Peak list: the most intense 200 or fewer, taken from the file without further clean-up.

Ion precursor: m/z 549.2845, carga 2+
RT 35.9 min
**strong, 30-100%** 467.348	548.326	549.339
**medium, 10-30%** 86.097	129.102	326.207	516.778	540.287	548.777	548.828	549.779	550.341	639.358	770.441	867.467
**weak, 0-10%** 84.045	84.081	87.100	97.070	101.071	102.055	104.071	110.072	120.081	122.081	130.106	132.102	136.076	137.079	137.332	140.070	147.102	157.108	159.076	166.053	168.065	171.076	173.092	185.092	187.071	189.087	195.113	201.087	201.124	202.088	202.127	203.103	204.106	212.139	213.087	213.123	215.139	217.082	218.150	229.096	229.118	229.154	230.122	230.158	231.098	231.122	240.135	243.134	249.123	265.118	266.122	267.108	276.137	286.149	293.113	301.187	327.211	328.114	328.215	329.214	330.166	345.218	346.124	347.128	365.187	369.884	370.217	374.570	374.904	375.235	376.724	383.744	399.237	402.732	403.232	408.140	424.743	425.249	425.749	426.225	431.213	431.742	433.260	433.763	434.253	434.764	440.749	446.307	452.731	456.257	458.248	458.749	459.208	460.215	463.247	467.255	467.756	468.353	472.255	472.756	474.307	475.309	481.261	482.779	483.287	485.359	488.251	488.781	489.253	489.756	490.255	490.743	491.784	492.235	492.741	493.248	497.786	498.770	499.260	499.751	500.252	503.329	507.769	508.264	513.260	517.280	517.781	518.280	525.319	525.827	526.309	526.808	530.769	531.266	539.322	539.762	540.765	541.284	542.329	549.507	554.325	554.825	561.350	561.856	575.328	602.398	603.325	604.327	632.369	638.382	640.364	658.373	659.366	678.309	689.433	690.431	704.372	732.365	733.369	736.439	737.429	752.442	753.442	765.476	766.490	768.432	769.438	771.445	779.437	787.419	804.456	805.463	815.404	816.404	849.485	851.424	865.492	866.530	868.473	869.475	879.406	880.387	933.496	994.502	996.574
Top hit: TEDIVHREV
How sure: 0.99
Mods: none; Calculated monoisotopic mass: 1096.5513 Da; Backbone bonds with an ion: 7 of 8; Source protein: PRELI domain-containing protein 1, mitochondrial (PRELID1, Q9Y255); Location: 36-44; Taxon: Homo sapiens; Observed mass: 1096.554 Da; Order not shown by the fragments: T1-E2
Annotation:
84.045	E-H2O immonium
86.097	L/I immonium
87.100	L/I immonium isotope
102.055	E immonium
110.072	H immonium
203.103	a2
204.106	a2 isotope
213.087	b2-H2O
229.118	y2-H2O
230.122	y2-H2O isotope
231.098	b2
328.114	b3-H2O
346.124	b3
347.128	b3 isotope
376.724	y6²⁺
403.232	y3
426.225	b7²⁺
431.213	a4
459.208	b4
460.215	b4 isotope
490.743	b8²⁺
540.287	y4
639.358	y5
640.364	y5 isotope
752.442	y6
753.442	y6 isotope
867.467	y7
868.473	y7 isotope
869.475	y7 2nd isotope

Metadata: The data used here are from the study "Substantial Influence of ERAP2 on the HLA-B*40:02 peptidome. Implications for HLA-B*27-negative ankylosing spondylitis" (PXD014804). Biological source: Homo sapiens. No protease step here; the peptides were measured undigested. Run on Q Exactive, fragmented with HCD.